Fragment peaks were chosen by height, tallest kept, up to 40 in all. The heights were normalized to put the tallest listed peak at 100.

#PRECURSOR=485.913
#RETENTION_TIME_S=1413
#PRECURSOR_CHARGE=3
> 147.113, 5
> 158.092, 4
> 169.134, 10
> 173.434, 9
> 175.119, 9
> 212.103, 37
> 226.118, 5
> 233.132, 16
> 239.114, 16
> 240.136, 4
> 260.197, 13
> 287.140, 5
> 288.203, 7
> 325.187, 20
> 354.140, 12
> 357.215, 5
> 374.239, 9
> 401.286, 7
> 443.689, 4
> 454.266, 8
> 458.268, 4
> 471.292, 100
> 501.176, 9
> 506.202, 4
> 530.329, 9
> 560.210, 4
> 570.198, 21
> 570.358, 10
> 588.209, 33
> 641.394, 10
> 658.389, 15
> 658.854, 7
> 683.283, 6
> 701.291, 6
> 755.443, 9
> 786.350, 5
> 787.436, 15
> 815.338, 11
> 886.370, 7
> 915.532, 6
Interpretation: THDM[Oxidation]SLNAVPNLK
Estimated confidence: confident, 99%
Mods: oxidation on M4
Molecular formula: C61H102N18O21S
Calculated monoisotopic mass: 1454.7188 Da
Share of listed intensity explained: 72%
Bonds covered: 11 of 12
Organism: Clostridioides difficile
Precursor neutral mass: 1454.717 Da
Order not shown by the fragments: T1-H2
Ion assignments: 147.113 y1 | 260.197 y2 | 374.239 y3 | 471.292 y4 | 570.358 y5 | 641.394 y6 | 755.443 y7 | 239.114 b2 | 354.140 b3 | 501.176 b4 | 588.209 b5 | 701.291 b6 | 815.338 b7 | 886.370 b8 | 443.689 b8^2 | 357.215 y3-NH3 | 454.266 y4-NH3 | 570.198 b5-H2O | 683.283 b6-H2O | 560.210 a5 | 212.103 internal PN | 325.187 internal PNL

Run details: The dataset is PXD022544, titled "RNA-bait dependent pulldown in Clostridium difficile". The sample comes from Clostridioides difficile 630. Conditions of this sample: strain: 630; material: cell lysate; extract: RNA-bait pull-down eluate (streptavidin beads). The digesting enzyme was trypsin. Run on Orbitrap Fusion, fragmented with HCD.